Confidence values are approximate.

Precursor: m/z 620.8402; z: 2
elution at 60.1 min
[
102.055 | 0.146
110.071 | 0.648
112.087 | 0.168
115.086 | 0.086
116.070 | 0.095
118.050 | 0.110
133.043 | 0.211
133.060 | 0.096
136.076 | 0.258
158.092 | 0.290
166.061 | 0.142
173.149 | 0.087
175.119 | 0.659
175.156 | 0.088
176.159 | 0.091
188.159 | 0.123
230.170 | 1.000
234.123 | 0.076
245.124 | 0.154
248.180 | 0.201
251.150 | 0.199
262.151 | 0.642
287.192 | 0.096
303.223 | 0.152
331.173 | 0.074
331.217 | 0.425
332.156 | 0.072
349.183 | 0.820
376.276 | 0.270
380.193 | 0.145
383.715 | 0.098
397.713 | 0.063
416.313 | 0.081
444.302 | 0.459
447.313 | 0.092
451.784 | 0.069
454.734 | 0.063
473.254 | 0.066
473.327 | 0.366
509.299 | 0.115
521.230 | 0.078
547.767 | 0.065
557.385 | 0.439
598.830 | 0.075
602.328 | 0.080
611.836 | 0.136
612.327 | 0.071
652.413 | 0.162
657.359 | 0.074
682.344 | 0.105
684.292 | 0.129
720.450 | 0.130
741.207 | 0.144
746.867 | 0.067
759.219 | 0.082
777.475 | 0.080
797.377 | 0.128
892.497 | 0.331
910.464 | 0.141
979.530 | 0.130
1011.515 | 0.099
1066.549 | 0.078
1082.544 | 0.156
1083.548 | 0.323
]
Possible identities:
* [TMT6plex]-TIIYGDSSR	high
Modifications: a TMT 6/10/11-plex tag on the N-terminus
Chemical formula: C51[13C]4H90N13[15N]O18
Calculated monoisotopic mass: 1239.6662 Da
Matched intensity: 56%
Bonds covered: 8 of 8
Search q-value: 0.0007
Protein: Ig lamda chain variable region (A0A6B9SBR3)
Position in protein: 49-57
Measured neutral mass: 1239.666 Da
Order taken from the database: none
Fragment matches:
* 175.119 = y1
* 262.151 = y2
* 349.183 = y3
* 521.230 = y5
* 684.292 = y6
* 797.377 = y7
* 910.464 = y8
* 331.217 = b1
* 444.302 = b2
* 557.385 = b3
* 720.450 = b4
* 777.475 = b5
* 892.497 = b6
* 979.530 = b7
* 158.092 = y1-17
* 245.124 = y2-17
* 331.173 = y3-18
* 332.156 = y3-17
* 303.223 = a1
* 611.836 = parent-18^2
* 612.327 = parent-17^2
* 112.087 = immonium R-17
* 136.076 = immonium Y
* 230.170 = intact tag

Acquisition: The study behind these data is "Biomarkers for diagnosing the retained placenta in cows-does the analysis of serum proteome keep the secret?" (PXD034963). The biological material was derived from Bos taurus. Conditions of this sample: material: serum; time: 12-24 h after calving; mixed groups: retained placenta and physiologic puerperium samples plus pooled internal standard. Protease for the digest: trypsin. Instrument: Q Exactive.